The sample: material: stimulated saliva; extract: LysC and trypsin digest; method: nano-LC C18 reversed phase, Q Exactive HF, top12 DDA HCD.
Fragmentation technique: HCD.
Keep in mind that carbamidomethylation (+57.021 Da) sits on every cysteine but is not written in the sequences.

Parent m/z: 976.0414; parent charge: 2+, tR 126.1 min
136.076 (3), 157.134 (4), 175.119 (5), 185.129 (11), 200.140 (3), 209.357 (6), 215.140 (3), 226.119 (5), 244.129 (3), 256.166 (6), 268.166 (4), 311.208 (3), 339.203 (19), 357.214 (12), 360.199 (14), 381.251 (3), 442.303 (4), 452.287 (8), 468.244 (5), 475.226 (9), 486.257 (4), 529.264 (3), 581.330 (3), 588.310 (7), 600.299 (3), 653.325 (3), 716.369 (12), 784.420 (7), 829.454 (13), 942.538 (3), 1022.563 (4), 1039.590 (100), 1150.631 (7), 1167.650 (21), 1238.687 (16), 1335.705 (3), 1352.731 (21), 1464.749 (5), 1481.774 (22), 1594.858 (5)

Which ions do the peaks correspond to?
  175.119 y1 +R
  360.199 y3 +NA
  475.226 y4 +D
  588.310 y5 +I
  716.369 y6 +Q
  829.454 y7 +L
  942.538 y8 +I
  1039.590 y9 +P
  1167.650 y10 +Q
  1238.687 y11 +A
  1352.731 y12 +N
  1481.774 y13 +E
  1594.858 y14 +I
  185.129 b2 +IA
  256.166 b3 +A
  357.214 b4 +T
  784.420 b8
  1022.563 y9-NH3
  1150.631 y10-NH3
  1335.705 y12-NH3
  1464.749 y13-NH3
  339.203 b4-H2O
  452.287 b5-H2O
  581.330 b6-H2O
  157.134 a2
  215.140 int TI
  226.119 int QP
  244.129 int AAT

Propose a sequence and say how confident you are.
- IAATIENAQPILQIDNAR, probability 99%

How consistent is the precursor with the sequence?
Expected m/z 976.0340; deviation +7.6 ppm.